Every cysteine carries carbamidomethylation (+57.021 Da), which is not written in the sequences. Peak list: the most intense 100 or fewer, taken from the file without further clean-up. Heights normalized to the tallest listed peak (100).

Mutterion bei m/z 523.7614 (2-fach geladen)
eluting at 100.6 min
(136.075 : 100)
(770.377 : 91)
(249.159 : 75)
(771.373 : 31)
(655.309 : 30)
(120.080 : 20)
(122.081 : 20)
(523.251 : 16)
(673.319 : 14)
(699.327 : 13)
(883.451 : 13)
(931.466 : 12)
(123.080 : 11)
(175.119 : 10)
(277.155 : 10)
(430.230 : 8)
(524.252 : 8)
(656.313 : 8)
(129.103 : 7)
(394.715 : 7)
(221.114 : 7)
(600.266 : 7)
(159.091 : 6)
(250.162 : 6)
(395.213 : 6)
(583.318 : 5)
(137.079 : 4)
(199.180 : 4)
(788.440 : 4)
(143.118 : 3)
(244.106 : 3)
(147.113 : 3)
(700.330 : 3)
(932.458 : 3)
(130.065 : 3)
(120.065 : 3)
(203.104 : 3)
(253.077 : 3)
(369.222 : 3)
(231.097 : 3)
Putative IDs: {"YIAVSFIDP plus a sodium ion in place of a proton (+21.982 Da), site not determined": "90%"}
Protein: Procollagen-lysine,2-oxoglutarate 5-dioxygenase 2 (Plod2, Q811A3)
Position in protein: 729-737
Peak assignments:
120.080: imm(F)
136.075: imm(Y)
137.079: imm(Y) isotope
249.159: a2+
250.162: a2+ isotope
253.077: y2+
277.155: b2+
600.266: y5+
699.327: y6+
700.330: y6+ isotope
770.377: y7+
771.373: y7+ isotope
883.451: y8+
931.466: b8+

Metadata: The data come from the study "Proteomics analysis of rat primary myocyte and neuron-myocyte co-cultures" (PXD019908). Sample source (organism): Rattus norvegicus. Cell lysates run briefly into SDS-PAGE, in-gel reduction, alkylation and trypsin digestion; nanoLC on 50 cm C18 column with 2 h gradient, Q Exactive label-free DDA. Recorded for this sample: material: neonatal cardiomyocyte and sympathetic neuron co-culture cells; treatment: co-culture with sympathetic stellate neurons. Digestion protease: trypsin. Run on Q Exactive.